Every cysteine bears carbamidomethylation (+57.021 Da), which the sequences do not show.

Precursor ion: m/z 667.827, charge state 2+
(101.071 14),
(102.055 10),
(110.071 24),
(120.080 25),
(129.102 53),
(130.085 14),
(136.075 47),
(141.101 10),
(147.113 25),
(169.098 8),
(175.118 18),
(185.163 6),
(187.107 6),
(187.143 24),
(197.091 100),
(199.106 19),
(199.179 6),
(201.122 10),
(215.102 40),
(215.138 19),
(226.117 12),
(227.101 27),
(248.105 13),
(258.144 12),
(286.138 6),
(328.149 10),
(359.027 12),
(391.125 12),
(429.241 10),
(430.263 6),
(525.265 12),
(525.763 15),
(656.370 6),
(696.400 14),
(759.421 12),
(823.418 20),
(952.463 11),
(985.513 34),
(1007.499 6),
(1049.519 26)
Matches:
1) [+42.0106]-TAAPETVEM[+15.9949]TVK: 0.90
PTMs: acetylation on the N-terminus and oxidation on M9; Formula: C56H95N13O22S; Share of listed intensity explained: 55%; Cleavages seen: 5 of 11; Source protein: Mitochondrial 2-oxodicarboxylate carrier (MEDL_34086, A0A8S3SRH6); Observed mass: 1333.639 Da; Order not fixed by the main ion series: T1-A2, T6-V11
Marked peaks: 197.091 is b2-H2O; 129.102 is y1-H2O; 215.102 is b2; 985.513 is y9-CH4SO; 1049.519 is y9; 147.113 is y1; 823.418 is y7; 525.763 is y9++ 13C; 130.085 is y1-NH3; 759.421 is y7-CH4SO; 258.144 is a3; 525.265 is y9++; 952.463 is y8; 328.149 is int PET; 102.055 is immonium E; 187.107 is a2; 286.138 is b3; 430.263 is y4-CH4SO

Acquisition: Material from Mytilus edulis was analysed. The sample: material: digestive gland mitochondria; extract: phosphoprotein enrichment; treatment: normoxic control. The protease here was trypsin. The peptides were measured on Q Exactive.